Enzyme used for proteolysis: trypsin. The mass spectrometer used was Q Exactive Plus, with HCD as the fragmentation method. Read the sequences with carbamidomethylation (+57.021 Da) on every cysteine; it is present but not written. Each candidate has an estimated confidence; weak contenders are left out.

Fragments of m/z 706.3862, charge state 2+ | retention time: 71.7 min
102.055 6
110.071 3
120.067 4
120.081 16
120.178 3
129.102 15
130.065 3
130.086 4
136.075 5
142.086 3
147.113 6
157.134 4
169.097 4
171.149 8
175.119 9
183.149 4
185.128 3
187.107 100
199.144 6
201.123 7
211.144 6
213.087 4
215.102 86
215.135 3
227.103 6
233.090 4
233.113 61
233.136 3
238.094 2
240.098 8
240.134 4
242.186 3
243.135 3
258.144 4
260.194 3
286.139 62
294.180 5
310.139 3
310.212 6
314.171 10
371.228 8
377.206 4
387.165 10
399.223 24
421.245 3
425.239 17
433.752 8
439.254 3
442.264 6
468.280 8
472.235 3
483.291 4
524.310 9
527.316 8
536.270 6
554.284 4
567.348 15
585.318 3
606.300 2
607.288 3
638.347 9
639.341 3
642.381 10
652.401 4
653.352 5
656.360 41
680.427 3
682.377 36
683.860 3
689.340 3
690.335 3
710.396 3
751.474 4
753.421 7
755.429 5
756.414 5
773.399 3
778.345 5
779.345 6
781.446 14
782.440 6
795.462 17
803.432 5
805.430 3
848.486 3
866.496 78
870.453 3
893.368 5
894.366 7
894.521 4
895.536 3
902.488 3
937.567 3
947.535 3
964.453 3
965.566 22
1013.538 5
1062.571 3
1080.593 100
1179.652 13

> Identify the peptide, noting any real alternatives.
DVAIKEPLVDVVD, firm, 99%

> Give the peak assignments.
  102.055 imm. E
  157.134 int(AI-CO)
  171.149 int(VV-CO)
  183.149 int(PL-CO)
  185.128 int(AI)
  187.107 a2
  199.144 int(VV)
  211.144 int(PL)
  215.102 b2
  227.103 int(EP)
  233.113 y2
  242.186 int(IK)
  258.144 a3
  286.139 b3
  310.212 int(PLV)
  314.171 y3-H2O
  371.228 a4
  377.206 b7²⁺
  399.223 b4
  425.239 b8-NH3²⁺
  433.752 b8²⁺
  439.254 int(EPLV)
  442.264 int(AIKE)
  468.280 int(IKEP)
  483.291 b9²⁺
  524.310 int(PLVDV)
  527.316 b5
  638.347 b6-H2O
  656.360 b6
  756.414 y7
  848.486 b8-H2O
  866.496 b8
  937.567 a9
  965.566 b9
  1062.571 b10-H2O
  1080.593 b10
  1179.652 b11

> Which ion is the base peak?
The peak at m/z 187.107 is assigned to a2, which represents the first 2 residues (DV), charge 1+, minus CO.

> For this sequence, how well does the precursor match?
With a calculated m/z of 706.3876, the error comes to -2.0 ppm.